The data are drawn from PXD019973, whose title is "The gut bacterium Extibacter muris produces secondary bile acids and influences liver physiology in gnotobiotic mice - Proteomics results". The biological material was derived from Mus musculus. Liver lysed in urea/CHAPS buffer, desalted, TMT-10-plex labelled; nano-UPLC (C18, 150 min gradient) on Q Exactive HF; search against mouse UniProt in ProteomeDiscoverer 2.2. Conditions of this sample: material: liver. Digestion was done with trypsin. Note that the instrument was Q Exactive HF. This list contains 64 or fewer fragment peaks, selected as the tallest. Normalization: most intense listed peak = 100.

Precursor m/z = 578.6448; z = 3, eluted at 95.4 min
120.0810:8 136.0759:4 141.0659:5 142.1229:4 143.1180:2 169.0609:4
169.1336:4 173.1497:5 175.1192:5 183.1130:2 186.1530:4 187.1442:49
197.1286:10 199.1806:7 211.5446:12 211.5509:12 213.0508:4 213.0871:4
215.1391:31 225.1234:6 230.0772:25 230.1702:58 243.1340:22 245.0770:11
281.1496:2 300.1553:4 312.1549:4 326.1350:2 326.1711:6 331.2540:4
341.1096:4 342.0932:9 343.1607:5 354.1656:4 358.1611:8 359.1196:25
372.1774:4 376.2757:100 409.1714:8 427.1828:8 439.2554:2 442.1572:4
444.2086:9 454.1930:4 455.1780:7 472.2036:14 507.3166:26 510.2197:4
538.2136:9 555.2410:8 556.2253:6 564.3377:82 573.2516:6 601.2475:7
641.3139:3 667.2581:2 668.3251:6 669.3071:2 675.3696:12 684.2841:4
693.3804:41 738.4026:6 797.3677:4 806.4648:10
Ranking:
#1 TLNDELEIIEGMK(+229.16): 0.99
Modifications: a TMT 6/10/11-plex tag on K13
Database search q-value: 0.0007
Source protein: 60 kDa heat shock protein, mitochondrial (Hspd1, P63038)
Organism: Mus musculus
Order not fixed by the main ion series: T1-L2, N3-D4, L6-I8
Peak labels: y1 at 376.2757, y3 at 564.3377, cleaved tag at 230.1702, a2 at 187.1442, y4 at 693.3804, b2 at 215.1391, y2 at 507.3166, internal-ND at 230.0772, internal-NDE at 359.1196, internal-EL at 243.1340, internal-LNDE at 472.2036, y4-H2O at 675.3696, internal-DE at 245.0770, b2-H2O at 197.1286, y5 at 806.4648, b4 at 444.2086, b4-NH3 at 427.1828, b5-H2O at 555.2410, internal-DEL at 358.1611, b5 at 573.2516, b5-NH3 at 556.2253, internal-EL-H2O at 225.1234, b6-H2O at 668.3251, internal-LND at 343.1607, b3-NH3 at 312.1549, internal-NDE-H2O at 341.1096, b7-H2O at 797.3677, internal-ELE at 372.1774, internal-ELE-H2O at 354.1656, internal-IEG at 300.1553, b6-NH3 at 669.3071